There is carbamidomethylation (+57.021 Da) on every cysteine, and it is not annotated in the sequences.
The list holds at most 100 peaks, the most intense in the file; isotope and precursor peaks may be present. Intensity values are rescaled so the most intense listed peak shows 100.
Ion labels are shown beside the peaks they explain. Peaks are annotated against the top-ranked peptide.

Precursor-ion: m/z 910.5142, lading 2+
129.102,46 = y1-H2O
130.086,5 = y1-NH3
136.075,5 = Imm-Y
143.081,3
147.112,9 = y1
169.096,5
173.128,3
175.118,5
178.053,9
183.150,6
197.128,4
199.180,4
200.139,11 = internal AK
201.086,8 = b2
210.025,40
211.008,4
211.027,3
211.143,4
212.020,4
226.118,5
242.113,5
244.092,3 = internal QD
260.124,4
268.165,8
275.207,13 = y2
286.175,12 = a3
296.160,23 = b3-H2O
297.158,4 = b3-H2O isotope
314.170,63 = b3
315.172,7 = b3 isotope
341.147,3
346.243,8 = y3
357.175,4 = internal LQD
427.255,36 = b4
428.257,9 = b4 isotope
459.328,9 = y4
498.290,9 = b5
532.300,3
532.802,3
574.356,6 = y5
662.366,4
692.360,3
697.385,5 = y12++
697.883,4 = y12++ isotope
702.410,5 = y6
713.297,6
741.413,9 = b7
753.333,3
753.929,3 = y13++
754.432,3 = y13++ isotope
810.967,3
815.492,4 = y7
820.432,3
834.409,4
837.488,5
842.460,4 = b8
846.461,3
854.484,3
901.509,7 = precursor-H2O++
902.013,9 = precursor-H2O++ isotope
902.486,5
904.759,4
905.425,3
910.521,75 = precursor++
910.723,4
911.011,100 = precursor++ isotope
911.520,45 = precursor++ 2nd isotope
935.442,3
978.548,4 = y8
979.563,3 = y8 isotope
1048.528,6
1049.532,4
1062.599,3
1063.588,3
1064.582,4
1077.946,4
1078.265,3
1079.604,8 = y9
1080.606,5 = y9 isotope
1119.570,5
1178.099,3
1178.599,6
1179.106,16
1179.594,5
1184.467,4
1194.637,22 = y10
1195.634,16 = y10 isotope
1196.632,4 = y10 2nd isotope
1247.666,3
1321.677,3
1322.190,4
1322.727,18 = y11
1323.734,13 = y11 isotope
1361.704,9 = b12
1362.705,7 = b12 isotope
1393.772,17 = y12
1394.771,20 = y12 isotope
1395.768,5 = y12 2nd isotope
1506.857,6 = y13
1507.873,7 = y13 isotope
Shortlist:
1) (ac)-ASLLAKDTYLQDLAKK	high, 99%
Modified residues: acetylation on the N-terminus
Theoretical neutral mass: 1819.0091 Da
Precursor mass error: +2.6 ppm
Explained intensity: 74%
Source protein: Surfeit locus protein 6 (Surf6, P70279)
Location: 2-17
Observed mass: 1819.014 Da

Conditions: The sample is from Mus musculus. The study asks how the transcription factor E2F6, a PRC1.6 subunit, targets DNA methylation silencing to germline genes in early mouse embryonic development. For the proteomics part, anti-HA immunoprecipitations from nuclear extracts of mouse embryonic stem cells stably expressing 3xHA-E2F6 were compared with immunoprecipitations from untransfected control cells to identify E2F6 interaction partners. Instrument | Q Exactive Plus.